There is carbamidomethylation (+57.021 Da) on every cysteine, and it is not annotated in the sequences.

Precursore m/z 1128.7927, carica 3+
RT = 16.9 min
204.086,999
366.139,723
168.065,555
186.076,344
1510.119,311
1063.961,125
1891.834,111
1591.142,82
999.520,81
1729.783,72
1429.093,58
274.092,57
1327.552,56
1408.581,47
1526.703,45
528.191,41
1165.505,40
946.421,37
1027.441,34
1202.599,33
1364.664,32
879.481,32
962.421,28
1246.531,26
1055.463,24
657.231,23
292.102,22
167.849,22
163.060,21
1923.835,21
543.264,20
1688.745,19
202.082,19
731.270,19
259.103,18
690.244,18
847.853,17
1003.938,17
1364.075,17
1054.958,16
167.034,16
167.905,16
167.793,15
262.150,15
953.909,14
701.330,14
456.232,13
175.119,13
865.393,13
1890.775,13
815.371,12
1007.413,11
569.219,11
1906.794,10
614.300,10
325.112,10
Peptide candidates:
* NSGLYTCQANNSASGHSR plus an N-glycan near 1461 Da; its composition is open	0.90
Annotated peaks: oxonium HexNAc-2H2O at 168.065 | y(1) at 175.119 | oxonium HexNAc-H2O at 186.076 | b(2) at 202.082 | oxonium HexNAc at 204.086 | b(3) at 259.103 | y(2) at 262.150 | oxonium HexHexNAc at 366.139 | y(4) at 456.232 | oxonium Hex2HexNAc at 528.191 | y(5) at 543.264 | y(6) at 614.300 | y(7) at 701.330 | y(8) at 815.371 | Y0++ at 962.421 | Y1++ at 1063.961 | Y2++ at 1165.505 | Y3++ at 1246.531 | Y4++ at 1327.552 | Y5++ at 1408.581 | Y0 at 1923.835

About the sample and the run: enzyme=trypsin. Fragmentation by HCD.